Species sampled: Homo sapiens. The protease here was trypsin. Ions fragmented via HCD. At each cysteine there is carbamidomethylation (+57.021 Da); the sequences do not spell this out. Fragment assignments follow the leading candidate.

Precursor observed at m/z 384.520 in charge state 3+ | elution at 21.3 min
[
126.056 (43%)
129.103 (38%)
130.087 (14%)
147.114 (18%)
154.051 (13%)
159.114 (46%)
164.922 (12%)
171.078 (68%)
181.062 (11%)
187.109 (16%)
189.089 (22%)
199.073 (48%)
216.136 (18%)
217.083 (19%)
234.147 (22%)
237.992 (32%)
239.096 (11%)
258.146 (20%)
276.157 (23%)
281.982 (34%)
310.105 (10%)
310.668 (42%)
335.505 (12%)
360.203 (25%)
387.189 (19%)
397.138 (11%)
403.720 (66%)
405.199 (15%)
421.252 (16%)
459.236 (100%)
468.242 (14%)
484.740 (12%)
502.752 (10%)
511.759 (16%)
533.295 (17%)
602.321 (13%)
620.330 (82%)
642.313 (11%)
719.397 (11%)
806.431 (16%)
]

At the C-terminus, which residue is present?
Lysine, i.e. K.

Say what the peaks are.
147.114: y1 | 276.157: y2 | 405.199: y3 | 533.295: y4 | 620.330: y5 | 310.668: y5++ | 719.397: y6 | 360.203: y6++ | 806.431: y7 | 403.720: y7++ | 468.242: y8++ | 511.759: y9++ | 217.083: b2 | 129.103: y1-H2O | 130.087: y1-NH3 | 258.146: y2-H2O | 387.189: y3-H2O | 602.321: y5-H2O | 459.236: y8-H2O++ | 502.752: y9-H2O++ | 199.073: b2-H2O | 189.089: a2 | 159.114: SV-CO internal | 187.109: SV internal | 216.136: SK internal

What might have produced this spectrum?
ESESVSKEEK
P(correct): 90%
Not ruled out: none

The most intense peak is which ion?
m/z 459.236 corresponds to y8-H2O++, i.e. the last 8 residues (ESVSKEEK), charge 2+ after loss of water.

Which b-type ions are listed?
b2.

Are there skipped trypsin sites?
Missed cleavage count: 1; located after K7.

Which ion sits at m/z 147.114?
You are looking at y1 at m/z 147.114, which corresponds to the last residue (K), charge 1+.